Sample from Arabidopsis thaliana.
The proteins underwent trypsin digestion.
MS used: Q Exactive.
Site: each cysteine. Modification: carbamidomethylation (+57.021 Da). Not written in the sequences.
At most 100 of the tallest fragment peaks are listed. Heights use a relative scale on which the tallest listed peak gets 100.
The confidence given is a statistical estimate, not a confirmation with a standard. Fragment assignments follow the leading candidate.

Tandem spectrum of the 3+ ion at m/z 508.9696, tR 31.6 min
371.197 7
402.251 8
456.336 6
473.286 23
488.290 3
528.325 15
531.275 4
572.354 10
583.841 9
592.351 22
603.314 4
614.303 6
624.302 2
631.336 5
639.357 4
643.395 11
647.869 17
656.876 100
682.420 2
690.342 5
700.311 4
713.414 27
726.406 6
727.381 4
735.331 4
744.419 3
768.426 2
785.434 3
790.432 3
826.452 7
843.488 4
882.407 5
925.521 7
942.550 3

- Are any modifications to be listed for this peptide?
  No modification to report.

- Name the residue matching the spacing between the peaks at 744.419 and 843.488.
  With a residue mass of 99.068, valine (V) matches the gap of 99.069.

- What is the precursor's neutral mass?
  Using (m/z − 1.00728) × 3, the mass is 1523.887 Da.

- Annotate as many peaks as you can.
  y5: 631.336
y6: 744.419
y7: 843.488
y8: 942.550
y9^2+: 528.325
y10^2+: 592.351
y11^2+: 656.876
y12^2+: 713.414
b6: 682.420
y5-17: 614.303
y6-18: 726.406
y7-17: 826.452
y8-17: 925.521
y10-17^2+: 583.841
y11-18^2+: 647.869
int(IEQ): 371.197

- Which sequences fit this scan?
  1. VIEQIVVIGQDRR [0.99]
Probable second peptide in the scan: SYLENQM(+15.99)AVALGGR, 3+, precursor 508.92. Ions: y4 402.251, y5 473.286, y6 572.354, y7 643.395, y8 790.432